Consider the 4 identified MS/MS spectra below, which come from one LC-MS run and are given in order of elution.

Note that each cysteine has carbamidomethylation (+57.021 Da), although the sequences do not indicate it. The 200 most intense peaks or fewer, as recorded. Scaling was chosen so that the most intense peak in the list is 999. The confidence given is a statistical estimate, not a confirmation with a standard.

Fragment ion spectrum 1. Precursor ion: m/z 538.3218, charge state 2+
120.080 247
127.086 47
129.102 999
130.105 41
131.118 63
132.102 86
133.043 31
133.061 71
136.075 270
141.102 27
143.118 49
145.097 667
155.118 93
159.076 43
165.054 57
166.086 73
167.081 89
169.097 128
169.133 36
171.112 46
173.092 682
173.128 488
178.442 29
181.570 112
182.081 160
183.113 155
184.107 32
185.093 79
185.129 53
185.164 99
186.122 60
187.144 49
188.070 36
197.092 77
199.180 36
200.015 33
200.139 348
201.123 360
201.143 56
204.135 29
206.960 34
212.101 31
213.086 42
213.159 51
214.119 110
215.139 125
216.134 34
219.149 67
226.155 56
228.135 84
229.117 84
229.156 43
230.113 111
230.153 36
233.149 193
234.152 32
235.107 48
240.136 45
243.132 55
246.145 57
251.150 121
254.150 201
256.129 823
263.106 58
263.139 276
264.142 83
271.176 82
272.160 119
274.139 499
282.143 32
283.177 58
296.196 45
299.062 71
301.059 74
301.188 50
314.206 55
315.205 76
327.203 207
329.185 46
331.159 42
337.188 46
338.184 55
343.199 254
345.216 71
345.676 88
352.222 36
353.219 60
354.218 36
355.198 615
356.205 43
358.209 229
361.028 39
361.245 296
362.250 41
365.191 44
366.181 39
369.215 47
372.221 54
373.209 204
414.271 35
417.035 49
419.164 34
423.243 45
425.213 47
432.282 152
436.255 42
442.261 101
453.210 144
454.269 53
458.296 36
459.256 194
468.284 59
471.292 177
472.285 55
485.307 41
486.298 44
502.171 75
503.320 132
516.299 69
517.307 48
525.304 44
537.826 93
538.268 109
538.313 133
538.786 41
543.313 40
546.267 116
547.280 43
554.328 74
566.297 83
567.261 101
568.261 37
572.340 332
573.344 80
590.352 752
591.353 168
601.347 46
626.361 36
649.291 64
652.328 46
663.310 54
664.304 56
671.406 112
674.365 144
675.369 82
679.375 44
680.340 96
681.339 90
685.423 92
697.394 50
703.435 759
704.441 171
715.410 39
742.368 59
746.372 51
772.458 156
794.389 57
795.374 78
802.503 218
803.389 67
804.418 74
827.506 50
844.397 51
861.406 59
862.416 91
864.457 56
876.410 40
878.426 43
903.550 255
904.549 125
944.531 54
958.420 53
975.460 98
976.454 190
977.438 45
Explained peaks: y1 (132.102) | y2 (233.149) | y3 (361.245) | y4 (432.282) | y5 (503.320) | y6 (590.352) | y7 (703.435) | y7++ (352.222) | y8 (802.503) | y9 (903.550) | b2 (173.092) | b3 (274.139) | b4 (373.209) | b10 (944.531) | y2-H2O (215.139) | y4-H2O (414.271) | y5-H2O (485.307) | y6-H2O (572.340) | y7-H2O (685.423) | b3-H2O (256.129) | b4-H2O (355.198) | b5-H2O (468.284) | b8-H2O (697.394) | a2 (145.097) | a3 (246.145) | a4 (345.216) | internal-SA (159.076) | internal-TV-CO (173.128) | internal-TV-H2O (183.113) | internal-VI-CO (185.164) | internal-AK (200.139) | internal-TV (201.123) | internal-SAA-H2O (212.101) | internal-VI (213.159) | internal-SAA (230.113) | internal-ATV-H2O (254.150) | internal-AAK (271.176) | internal-ATV (272.160) | internal-AKT-H2O (283.177) | internal-TVI-H2O (296.196) | internal-AKT (301.188) | internal-TVI (314.206) | internal-ISAA (343.199) | internal-SAAK (358.209) | internal-AAKT (372.221) | internal-AK M+1 (201.143) | y2 M+1 (234.152) | b4-H2O M+1 (356.205) | y3 M+1 (362.250) | y6-H2O M+1 (573.344) | y6 M+1 (591.353) | y7 M+1 (704.441) | y9 M+1 (904.549)
Assignment: TATVISAAKTL (confidence 0.99)

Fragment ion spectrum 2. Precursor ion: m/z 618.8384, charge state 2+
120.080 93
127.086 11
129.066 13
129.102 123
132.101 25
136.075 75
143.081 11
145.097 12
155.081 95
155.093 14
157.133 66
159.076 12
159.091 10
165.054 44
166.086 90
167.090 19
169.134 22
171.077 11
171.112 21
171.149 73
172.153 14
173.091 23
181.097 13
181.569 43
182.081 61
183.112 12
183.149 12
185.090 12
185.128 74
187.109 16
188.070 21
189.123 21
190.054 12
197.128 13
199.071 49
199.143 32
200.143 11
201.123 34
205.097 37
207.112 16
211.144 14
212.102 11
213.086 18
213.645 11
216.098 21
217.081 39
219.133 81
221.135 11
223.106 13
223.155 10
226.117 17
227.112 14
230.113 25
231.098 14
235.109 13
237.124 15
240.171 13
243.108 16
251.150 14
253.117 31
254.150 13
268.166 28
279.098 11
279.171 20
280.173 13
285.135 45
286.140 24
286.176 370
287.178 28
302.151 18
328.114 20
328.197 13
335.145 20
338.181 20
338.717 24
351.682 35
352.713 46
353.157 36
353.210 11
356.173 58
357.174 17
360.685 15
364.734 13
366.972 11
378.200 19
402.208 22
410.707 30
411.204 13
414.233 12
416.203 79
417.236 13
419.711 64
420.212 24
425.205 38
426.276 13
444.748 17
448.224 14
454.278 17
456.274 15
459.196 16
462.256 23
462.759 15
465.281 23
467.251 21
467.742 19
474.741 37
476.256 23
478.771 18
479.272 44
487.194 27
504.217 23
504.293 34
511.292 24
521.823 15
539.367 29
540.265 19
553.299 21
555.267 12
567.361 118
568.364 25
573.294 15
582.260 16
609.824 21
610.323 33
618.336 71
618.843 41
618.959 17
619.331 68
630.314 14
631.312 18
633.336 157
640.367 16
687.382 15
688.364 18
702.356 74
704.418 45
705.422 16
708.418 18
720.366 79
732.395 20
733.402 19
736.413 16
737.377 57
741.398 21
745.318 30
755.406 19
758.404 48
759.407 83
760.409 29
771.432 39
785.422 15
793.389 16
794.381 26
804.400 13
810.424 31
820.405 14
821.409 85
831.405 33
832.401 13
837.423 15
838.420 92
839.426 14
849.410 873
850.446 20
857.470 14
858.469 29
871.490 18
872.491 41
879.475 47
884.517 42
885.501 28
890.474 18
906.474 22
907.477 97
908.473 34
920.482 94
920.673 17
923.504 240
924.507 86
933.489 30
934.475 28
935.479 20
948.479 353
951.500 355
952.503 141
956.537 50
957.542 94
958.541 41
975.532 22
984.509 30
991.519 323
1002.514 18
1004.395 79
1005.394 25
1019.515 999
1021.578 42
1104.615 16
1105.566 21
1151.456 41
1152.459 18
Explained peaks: y1 (132.101) | y2 (189.123) | y3 (286.176) | y7 (771.432) | y8 (884.517) | y9 (1021.578) | y9++ (511.292) | b2 (216.098) | b3 (353.157) | b6 (737.377) | b7 (838.420) | b7++ (419.711) | b8 (951.500) | b8++ (476.256) | b10 (1105.566) | y2-H2O (171.112) | y3-H2O (268.166) | b2-NH3 (199.071) | b3-H2O (335.145) | b4-H2O (448.224) | b7-H2O (820.405) | b7-H2O++ (410.707) | b8-H2O (933.489) | b8-NH3 (934.475) | b8-H2O++ (467.251) | b8-NH3++ (467.742) | a7 (810.424) | a8 (923.504) | precursor-H2O++ (609.824) | precursor-NH3++ (610.323) | y3 M+1 (287.178) | b7-H2O++ M+1 (411.204) | b7++ M+1 (420.212) | b7 M+1 (839.426) | a8 M+1 (924.507) | b8-NH3 M+1 (935.479) | b8 M+1 (952.503)
Assignment: TNHIRDTLPGL (confidence 0.99)

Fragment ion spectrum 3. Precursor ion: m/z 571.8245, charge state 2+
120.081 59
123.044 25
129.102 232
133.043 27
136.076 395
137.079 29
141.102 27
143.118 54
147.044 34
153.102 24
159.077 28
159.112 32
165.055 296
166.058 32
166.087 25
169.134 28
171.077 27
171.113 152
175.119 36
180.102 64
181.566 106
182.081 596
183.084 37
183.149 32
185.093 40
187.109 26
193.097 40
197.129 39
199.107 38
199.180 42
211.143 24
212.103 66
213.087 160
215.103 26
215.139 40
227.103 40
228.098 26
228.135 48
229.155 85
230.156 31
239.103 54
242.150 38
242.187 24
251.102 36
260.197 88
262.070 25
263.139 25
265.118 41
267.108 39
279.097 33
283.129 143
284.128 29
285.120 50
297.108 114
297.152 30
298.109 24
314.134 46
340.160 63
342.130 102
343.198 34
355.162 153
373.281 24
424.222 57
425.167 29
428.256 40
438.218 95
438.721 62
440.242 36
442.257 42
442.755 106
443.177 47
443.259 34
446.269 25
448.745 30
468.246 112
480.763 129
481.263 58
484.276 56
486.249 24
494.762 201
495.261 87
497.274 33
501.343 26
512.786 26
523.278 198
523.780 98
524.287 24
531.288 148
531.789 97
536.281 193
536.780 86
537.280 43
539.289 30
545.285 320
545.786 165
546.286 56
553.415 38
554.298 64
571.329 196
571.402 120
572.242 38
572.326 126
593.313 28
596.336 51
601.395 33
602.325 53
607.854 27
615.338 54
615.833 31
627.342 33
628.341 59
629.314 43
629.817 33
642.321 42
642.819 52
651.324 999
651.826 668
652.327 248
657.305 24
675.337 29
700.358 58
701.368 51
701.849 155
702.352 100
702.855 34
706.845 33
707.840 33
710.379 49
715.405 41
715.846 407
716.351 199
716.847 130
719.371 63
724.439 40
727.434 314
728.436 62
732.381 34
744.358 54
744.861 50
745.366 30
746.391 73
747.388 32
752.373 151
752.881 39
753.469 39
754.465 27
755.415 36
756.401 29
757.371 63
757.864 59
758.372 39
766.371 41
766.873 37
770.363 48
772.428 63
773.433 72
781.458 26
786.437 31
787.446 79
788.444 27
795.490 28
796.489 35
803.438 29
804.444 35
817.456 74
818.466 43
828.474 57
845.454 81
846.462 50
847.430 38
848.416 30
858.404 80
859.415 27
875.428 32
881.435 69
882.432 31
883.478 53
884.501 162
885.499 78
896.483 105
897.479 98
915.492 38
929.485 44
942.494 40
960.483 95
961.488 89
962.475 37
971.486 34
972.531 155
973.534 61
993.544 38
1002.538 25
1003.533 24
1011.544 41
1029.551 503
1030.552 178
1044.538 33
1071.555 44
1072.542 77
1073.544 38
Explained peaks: y2 (260.197) | y3 (373.281) | y4 (501.343) | y6 (727.434) | y7 (828.474) | y9 (972.531) | y10 (1029.551) | b2 (171.113) | b3 (228.135) | b7 (642.321) | b8 (770.363) | b10 (1011.544) | y2-H2O (242.187) | b2-H2O (153.102) | b4-H2O (297.152) | b10-H2O (993.544) | b10-H2O++ (497.274) | a2 (143.118) | y6 M+1 (728.436) | y9 M+1 (973.534) | y10 M+1 (1030.552)
Assignment: IGGSTPEQIKL (confidence 0.90)

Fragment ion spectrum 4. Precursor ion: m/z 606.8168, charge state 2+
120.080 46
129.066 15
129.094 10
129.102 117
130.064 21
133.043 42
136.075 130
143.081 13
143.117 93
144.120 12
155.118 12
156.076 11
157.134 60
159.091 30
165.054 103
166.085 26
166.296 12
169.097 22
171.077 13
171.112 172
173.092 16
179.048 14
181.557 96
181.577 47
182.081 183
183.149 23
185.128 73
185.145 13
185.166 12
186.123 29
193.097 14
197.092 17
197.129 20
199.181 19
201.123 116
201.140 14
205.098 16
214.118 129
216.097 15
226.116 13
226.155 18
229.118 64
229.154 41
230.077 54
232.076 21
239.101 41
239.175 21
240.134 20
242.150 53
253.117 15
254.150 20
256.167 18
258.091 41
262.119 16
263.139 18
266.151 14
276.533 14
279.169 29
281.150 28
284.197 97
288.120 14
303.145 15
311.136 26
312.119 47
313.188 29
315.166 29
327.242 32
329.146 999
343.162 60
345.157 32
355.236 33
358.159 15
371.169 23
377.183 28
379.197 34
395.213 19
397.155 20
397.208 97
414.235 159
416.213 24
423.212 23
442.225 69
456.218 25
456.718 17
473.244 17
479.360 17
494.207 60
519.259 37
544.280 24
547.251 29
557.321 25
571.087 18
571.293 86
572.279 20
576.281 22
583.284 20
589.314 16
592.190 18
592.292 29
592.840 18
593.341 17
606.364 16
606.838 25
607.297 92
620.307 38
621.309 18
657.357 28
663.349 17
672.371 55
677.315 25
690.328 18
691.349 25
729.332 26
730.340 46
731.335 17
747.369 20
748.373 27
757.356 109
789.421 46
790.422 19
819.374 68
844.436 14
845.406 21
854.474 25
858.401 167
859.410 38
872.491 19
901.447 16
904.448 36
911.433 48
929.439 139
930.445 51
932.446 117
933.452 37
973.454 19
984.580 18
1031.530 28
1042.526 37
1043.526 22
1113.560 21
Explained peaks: y1 (182.081) | y2 (239.101) | y5 (571.293) | y7 (757.356) | y8 (858.401) | y9 (929.439) | y10 (1042.526) | y11 (1113.560) | b2 (171.112) | b3 (284.197) | b4 (355.236) | b9++ (414.235) | y9-H2O (911.433) | y9-H2O++ (456.218) | a2 (143.117) | a4 (327.242) | internal-ALA (256.167) | internal-GFG (262.119) | internal-TGE (288.120) | internal-GEK (315.166) | internal-TGEK (416.213) | imm(F) (120.080) | imm(Y) (136.075) | a2 M+1 (144.120) | y9-H2O++ M+1 (456.718) | y8 M+1 (859.410) | y9 M+1 (930.445) | y10 M+1 (1043.526)
Assignment: VALATGEKGFGY (confidence 0.99)

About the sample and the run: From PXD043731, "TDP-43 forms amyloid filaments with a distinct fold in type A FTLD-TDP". The sample originates from Homo sapiens. Digestion was done with chymotrypsin. MS instrument: Orbitrap Eclipse | fragmentation: HCD.